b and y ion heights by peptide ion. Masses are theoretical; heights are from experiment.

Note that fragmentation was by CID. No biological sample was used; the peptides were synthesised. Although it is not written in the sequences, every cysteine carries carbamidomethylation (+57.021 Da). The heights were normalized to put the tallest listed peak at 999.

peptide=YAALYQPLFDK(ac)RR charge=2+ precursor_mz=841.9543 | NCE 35
306.145;270 "b3"
331.220;30 "y2"
419.229;150 "b4"
438.756;20 "y6(2+)"
487.283;220 "y7(2+)"
501.326;999 "y3"
551.312;50 "y8(2+)"
582.292;170 "b5"
616.353;90 "y4"
632.844;100 "y9(2+)"
676.848;40 "b11(2+)"
689.385;200 "y10(2+)"
710.351;290 "b6"
724.904;250 "y11(2+)"
754.898;30 "b12(2+)"
760.423;120 "y12(2+)"
763.421;30 "y5"
807.404;40 "b7"
876.505;20 "y6"
920.488;70 "b8"
973.558;220 "y7"
1067.556;240 "b9"
1101.616;40 "y8"
1182.583;260 "b10"
1264.680;40 "y9"
1352.688;10 "b11"
1508.790;200 "b12"

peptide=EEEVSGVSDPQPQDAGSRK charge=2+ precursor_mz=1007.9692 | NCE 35
388.135;20 "b3"
390.246;20 "y3"
447.267;20 "y4"
487.203;10 "b4"
518.305;110 "y5"
542.281;30 "y10(2+)"
574.235;10 "b5"
631.257;30 "b6"
633.331;20 "y6"
721.355;20 "y14(2+)"
730.325;120 "b7"
764.871;40 "y15(2+)"
814.405;30 "y16(2+)"
817.357;10 "b8"
858.443;130 "y8"
878.927;50 "y17(2+)"
932.384;180 "b9"
934.917;10 "b18(2+)"
943.448;50 "y18(2+)"
986.501;10 "y9"
1083.554;999 "y10"
1157.496;40 "b11"
1198.581;30 "y11"
1285.613;90 "y12"
1384.682;10 "y13"
1441.703;20 "y14"
1497.634;40 "b14"
1528.735;30 "y15"

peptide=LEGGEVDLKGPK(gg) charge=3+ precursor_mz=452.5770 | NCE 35
243.134;250 "b2"
261.156;30 "y1"
272.166;20 "y4(2+)"
300.155;20 "b3"
328.708;160 "y5(2+)"
357.177;10 "b4"
358.208;40 "y2"
386.222;30 "y6(2+)"
415.230;659 "y3"
435.756;40 "y7(2+)"
471.251;20 "b9(2+)"
486.219;30 "b5"
500.277;130 "y8(2+)"
528.788;100 "y9(2+)"
543.325;80 "y4"
548.288;90 "b11(2+)"
557.299;999 "y10(2+)"
585.288;20 "b6"
621.820;300 "y11(2+)"
656.409;40 "y5"
700.315;100 "b7"
771.436;70 "y6"
813.399;30 "b8"
870.504;10 "y7"

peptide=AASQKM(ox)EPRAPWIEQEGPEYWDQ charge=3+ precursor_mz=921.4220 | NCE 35
430.203;20 "b8(2+)"
448.183;70 "y3"
508.253;40 "b9(2+)"
543.772;90 "b10(2+)"
592.298;10 "b11(2+)"
611.246;50 "y4"
633.302;50 "b6"
685.338;170 "b12(2+)"
740.289;20 "y5"
741.880;320 "b13(2+)"
762.345;70 "b7"
806.401;440 "b14(2+)"
837.341;120 "y6"
859.398;20 "b8"
870.430;330 "b15(2+)"
894.363;360 "y7"
934.952;430 "b16(2+)"
952.434;10 "y15(2+)"
963.462;300 "b17(2+)"
1000.961;130 "y16(2+)"
1011.989;30 "b18(2+)"
1015.499;10 "b9"
1023.405;100 "y8"
1065.482;20 "y17(2+)"
1076.510;490 "b19(2+)"
1086.536;40 "b10"
1139.000;30 "y18(2+)"
1151.464;110 "y9"
1158.042;999 "b20(2+)"
1203.047;20 "y19(2+)"
1251.081;749 "b21(2+)"
1267.076;20 "y20(2+)"
1280.507;180 "y10"
1308.595;450 "b22(2+)"
1310.592;40 "y21(2+)"
1369.668;10 "b12"
1393.591;60 "y11"
1676.723;30 "y13"

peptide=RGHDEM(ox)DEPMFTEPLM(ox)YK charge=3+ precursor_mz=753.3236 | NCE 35
229.109;20 "y3(2+)"
285.651;10 "y4(2+)"
298.133;20 "b5(2+)"
310.176;40 "y2"
334.178;10 "y5(2+)"
351.189;20 "b3"
371.650;70 "b6(2+)"
429.164;190 "b7(2+)"
449.223;10 "y7(2+)"
457.212;30 "y3"
466.216;50 "b4"
493.685;170 "b8(2+)"
522.757;50 "y8(2+)"
542.212;270 "b9(2+)"
570.296;50 "y4"
588.277;30 "y9(2+)"
595.258;60 "b5"
607.732;320 "b10(2+)"
636.804;490 "y10(2+)"
667.348;539 "y5"
681.266;480 "b11(2+)"
701.325;100 "y11(2+)"
731.790;999 "b12(2+)"
742.294;210 "b6"
796.391;529 "y6"
832.356;60 "y13(2+)"
844.838;50 "b14(2+)"
857.321;90 "b7"
896.878;30 "y14(2+)"
897.439;340 "y7"
901.380;90 "b15(2+)"
954.391;20 "y15(2+)"
974.897;110 "b16(2+)"
986.363;390 "b8"
1022.920;50 "y16(2+)"
1044.507;240 "y8"
1056.429;80 "b17(2+)"
1083.416;10 "b9"
1175.547;50 "y9"
1214.457;80 "b10"
1272.600;120 "y10"
1361.525;20 "b11"

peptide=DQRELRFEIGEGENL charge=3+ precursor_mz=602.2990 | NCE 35
246.145;40 "y2"
400.194;20 "b3"
432.209;20 "y4"
473.249;10 "b7(2+)"
529.237;30 "b4"
537.770;80 "b8(2+)"
561.251;10 "y5"
582.288;10 "y10(2+)"
594.312;80 "b9(2+)"
618.273;20 "y6"
622.823;20 "b10(2+)"
687.344;290 "b11(2+)"
715.855;60 "b12(2+)"
731.357;20 "y7"
780.376;509 "b13(2+)"
781.402;140 "y13(2+)"
837.398;999 "b14(2+)"
845.431;10 "y14(2+)"

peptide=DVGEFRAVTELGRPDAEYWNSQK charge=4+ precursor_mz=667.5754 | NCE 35
215.103;20 "b2"
413.198;20 "y6(2+)"
437.725;20 "b8(2+)"
476.246;20 "y4"
488.248;20 "b9(2+)"
552.770;20 "b10(2+)"
598.620;40 "y15(3+)"
609.312;60 "b11(2+)"
619.278;10 "y10(2+)"
631.643;10 "y16(3+)"
655.322;20 "y17(3+)"
707.355;20 "y18(3+)"
725.839;180 "y12(2+)"
731.352;10 "b19(3+)"
756.378;100 "y19(3+)"
775.373;30 "b7"
782.381;70 "y13(2+)"
799.393;30 "y20(3+)"
818.400;999 "y21(3+)"
825.389;20 "y6"
841.063;20 "b22(3+)"
846.902;30 "y14(2+)"
874.442;20 "b8"
897.426;130 "y15(2+)"
921.953;80 "b17(2+)"
1003.484;30 "b18(2+)"

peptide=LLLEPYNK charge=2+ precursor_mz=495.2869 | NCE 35
227.175;320 "b2"
340.259;70 "b3"
382.203;80 "y6(2+)"
424.219;10 "y3"
438.745;20 "y7(2+)"
469.302;140 "b4"
521.272;290 "y4"
650.314;230 "y5"
763.398;999 "y6"
843.461;20 "b7"
876.483;40 "y7"

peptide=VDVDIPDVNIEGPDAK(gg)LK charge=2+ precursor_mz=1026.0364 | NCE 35
429.198;70 "b4"
502.335;20 "y3"
542.282;130 "b5"
573.372;80 "y4"
639.335;20 "b6"
754.362;20 "b7"
755.399;430 "y13(2+)"
785.452;70 "y6"
811.941;220 "y14(2+)"
842.473;300 "y7"
853.430;60 "b8"
869.455;40 "y15(2+)"
896.442;10 "b16(2+)"
918.989;130 "y16(2+)"
967.473;30 "b9"
971.516;200 "y8"
1080.557;50 "b10"
1084.600;90 "y9"
1198.643;280 "y10"
1209.600;50 "b11"
1266.621;10 "b12"
1297.711;80 "y11"
1363.674;20 "b13"
1412.738;30 "y12"
1478.701;20 "b14"
1509.791;999 "y13"
1622.875;10 "y14"
1791.876;20 "b16"

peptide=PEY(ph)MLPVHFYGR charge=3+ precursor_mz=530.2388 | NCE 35
175.119;60 "y1"
227.103;90 "b2"
232.140;20 "y2"
271.640;30 "y4(2+)"
340.169;849 "y5(2+)"
389.703;50 "y6(2+)"
395.204;440 "y3"
438.230;340 "y7(2+)"
470.132;130 "b3"
494.772;150 "y8(2+)"
524.222;390 "b8(2+)"
542.272;999 "y4"
560.292;40 "y9(2+)"
597.756;70 "b9(2+)"
601.173;140 "b4"
679.331;569 "y5"
681.807;460 "y10(2+)"
707.799;30 "b11(2+)"
714.257;669 "b5"
746.328;90 "y11(2+)"
778.399;50 "y6"
811.310;40 "b6"
875.452;150 "y7"
910.378;470 "b7"